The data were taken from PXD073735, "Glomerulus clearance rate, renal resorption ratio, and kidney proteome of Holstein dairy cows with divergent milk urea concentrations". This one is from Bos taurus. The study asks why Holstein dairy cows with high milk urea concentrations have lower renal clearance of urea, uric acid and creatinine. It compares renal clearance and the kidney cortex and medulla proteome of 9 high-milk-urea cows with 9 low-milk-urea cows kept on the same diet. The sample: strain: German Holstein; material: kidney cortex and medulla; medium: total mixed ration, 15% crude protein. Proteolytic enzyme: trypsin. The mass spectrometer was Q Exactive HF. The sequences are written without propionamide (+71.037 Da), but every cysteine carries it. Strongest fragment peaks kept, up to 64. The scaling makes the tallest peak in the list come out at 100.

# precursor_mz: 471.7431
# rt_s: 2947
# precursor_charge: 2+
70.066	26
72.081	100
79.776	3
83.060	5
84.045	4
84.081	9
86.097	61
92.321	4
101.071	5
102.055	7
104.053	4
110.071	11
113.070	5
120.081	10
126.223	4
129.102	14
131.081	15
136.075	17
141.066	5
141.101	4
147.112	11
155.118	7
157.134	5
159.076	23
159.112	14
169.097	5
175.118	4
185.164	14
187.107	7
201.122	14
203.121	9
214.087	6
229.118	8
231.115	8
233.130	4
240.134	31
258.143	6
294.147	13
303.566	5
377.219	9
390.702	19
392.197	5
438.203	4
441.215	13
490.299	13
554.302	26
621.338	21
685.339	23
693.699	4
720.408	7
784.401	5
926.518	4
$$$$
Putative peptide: ASVMLFM(ox)K (99%)
Mods: oxidation on M7; Explained intensity: 70%; Backbone bonds with an ion: 6 of 7; Neutral mass: 941.472 Da
Ion assignments:
72.081 Imm-V
84.081 Imm-K-17
86.097 Imm-L/I
104.053 Imm-M
120.081 Imm-F
129.102 y1-18
131.081 a2
141.066 b2-18
147.112 y1
159.076 b2
159.112 int SV-28
169.097 int SV-18
187.107 int SV
203.121 int VM-28
231.115 int VM
240.134 b3-18
258.143 b3
294.147 y2
377.219 y3-64
392.197 int MLF
441.215 y3
490.299 y4-64
554.302 y4
621.338 y5-64
685.339 y5
720.408 y6-64
784.401 y6